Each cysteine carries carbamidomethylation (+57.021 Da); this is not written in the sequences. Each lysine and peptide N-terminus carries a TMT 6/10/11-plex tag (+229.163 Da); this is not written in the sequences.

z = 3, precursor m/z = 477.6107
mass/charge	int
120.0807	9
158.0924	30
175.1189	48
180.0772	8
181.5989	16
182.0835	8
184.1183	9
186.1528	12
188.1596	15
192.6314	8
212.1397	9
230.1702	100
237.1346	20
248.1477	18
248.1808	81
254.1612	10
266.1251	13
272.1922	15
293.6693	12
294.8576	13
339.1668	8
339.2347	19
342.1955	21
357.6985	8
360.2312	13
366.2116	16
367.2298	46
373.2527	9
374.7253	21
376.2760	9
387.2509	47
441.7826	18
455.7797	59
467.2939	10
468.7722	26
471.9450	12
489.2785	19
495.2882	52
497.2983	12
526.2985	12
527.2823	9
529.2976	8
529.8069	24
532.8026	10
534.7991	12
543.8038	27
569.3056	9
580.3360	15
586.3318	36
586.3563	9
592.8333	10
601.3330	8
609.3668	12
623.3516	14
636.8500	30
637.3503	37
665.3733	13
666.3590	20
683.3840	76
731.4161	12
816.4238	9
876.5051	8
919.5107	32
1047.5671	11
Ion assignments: 158.0924 = y1-NH3; 175.1189 = y1; 184.1183 = b1^2; 230.1702 = intact tag; 248.1477 = b2^2; 254.1612 = internal PR; 293.6693 = y6^2; 339.1668 = internal PPGS; 339.2347 = a1; 342.1955 = y7^2; 366.2116 = b4-NH3^2; 367.2298 = b1; 374.7253 = b4^2; 467.2939 = a2; 468.7722 = y9^2; 489.2785 = y5; 495.2882 = b2; 532.8026 = y10^2; 534.7991 = b8-H2O^2; 543.8038 = b8^2; 569.3056 = y6-NH3; 586.3318 = y6; 665.3733 = y7-H2O; 666.3590 = y7-NH3; 683.3840 = y7; 731.4161 = b4-NH3; 919.5107 = y9-NH3; 1047.5671 = y10-NH3
Best match: HQPRPPGSLGR (confidence 99%)
PTMs: only the fixed ones
Elemental formula: C59[13C]4H104N21[15N]O16
Calculated monoisotopic mass: 1429.8105 Da
Mass error: -0.2 ppm
Share of listed intensity explained: 54%
Cleavages seen: 7 of 10
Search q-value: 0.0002
Measured neutral mass: 1429.810 Da
Order not fixed by the main ion series: P3-R4, G7-S8, L9-G10

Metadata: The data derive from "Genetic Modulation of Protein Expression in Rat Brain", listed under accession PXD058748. The sample material stems from Rattus norvegicus. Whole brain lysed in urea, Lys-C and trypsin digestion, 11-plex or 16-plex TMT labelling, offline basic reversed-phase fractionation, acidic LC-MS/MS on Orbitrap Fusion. Sample details: material: whole brain. Proteolysis was carried out with trypsin. Acquired on Orbitrap Fusion with HCD.